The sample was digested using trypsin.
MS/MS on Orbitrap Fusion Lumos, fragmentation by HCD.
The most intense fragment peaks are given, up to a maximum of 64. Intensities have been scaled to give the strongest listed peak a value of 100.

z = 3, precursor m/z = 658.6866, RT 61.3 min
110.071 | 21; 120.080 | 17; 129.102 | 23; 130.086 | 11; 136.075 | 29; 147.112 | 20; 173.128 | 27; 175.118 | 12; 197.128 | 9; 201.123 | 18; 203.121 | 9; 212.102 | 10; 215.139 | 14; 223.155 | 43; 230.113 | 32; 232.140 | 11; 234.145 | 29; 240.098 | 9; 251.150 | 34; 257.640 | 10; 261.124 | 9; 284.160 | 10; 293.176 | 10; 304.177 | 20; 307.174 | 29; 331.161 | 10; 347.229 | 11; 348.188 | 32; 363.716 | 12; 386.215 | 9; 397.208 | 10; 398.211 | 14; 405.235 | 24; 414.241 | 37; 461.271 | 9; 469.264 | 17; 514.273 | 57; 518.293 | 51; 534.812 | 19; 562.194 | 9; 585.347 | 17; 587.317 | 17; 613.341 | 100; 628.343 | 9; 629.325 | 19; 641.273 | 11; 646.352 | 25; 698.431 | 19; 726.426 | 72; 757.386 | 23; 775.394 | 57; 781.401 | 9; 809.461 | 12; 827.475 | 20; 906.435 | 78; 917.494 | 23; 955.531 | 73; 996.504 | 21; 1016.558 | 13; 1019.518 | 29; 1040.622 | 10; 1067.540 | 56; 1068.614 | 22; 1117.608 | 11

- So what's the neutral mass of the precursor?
  1973.038 Da, from (m/z − 1.00728) × 3.

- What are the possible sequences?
  RTQQVITQLM[Oxidation]EQGLNAK, firm, 99%

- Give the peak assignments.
  129.102 [y1-18], 130.086 [y1-17], 147.112 [y1], 197.128 [int(IT-18)], 201.123 [y2-17], 212.102 [int(TQ-18)], 215.139 [int(IT)], 230.113 [int(TQ)], 257.640 [b4^2], 307.174 [b5^2], 363.716 [b6^2], 386.215 [b3], 405.235 [b7-18^2], 414.241 [b7^2], 469.264 [b8-18^2], 514.273 [b4], 534.812 [b9^2], 585.347 [a5], 613.341 [b5], 698.431 [a6], 726.426 [b6], 809.461 [b7-18], 827.475 [b7], 906.435 [y8], 955.531 [b8], 1019.518 [y9], 1040.622 [a9], 1068.614 [b9]

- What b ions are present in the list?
  b3, b4, b5, b6, b7, b8 and b9.

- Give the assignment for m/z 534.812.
  m/z 534.812 is b9^2: the first 9 residues (RTQQVITQL), charge 2+.

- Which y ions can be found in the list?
  y1, y8 and y9.